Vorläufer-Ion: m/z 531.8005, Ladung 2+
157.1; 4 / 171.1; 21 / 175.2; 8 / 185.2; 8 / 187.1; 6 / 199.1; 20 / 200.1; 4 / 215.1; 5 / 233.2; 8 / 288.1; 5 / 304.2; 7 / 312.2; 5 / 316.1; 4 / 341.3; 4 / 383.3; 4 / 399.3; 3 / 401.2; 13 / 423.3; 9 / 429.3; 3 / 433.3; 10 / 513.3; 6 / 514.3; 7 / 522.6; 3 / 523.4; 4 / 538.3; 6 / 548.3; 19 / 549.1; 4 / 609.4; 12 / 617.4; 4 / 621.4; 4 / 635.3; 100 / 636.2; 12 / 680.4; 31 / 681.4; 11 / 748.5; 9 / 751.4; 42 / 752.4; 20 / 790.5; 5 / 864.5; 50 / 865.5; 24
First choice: VVIAAADTFR [99%]
Modified residues: none
Calculated monoisotopic mass: 1061.5869 Da
Cleavages seen: 7 of 9
Order not fixed by the main ion series: T8-F9
Fragment assignments:
y8	864.5
y7	751.4
y6	680.4
y8 iso1	865.5
a2	171.1
b2	199.1
y7 iso1	752.4
y5	609.4
y6 iso1	681.4
y3	423.3
y1	175.2
y2-H2O	304.2
y4	538.3
b3	312.2
y1-H2O	157.1
b4	383.3

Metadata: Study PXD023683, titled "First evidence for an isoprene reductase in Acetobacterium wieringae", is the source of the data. Recorded for this sample: organism: enrichment culture (Acetobacterium wieringae and Comamonas sp.); material: cells; medium: H2/bicarbonate minimal medium; treatment: no isoprene; time: 10 days. Protein cleavage by trypsin. Fragmentation was carried out by HCD, with Orbitrap Fusion Lumos as the instrument. The fragment scans are low resolution (about ±0.5 m/z).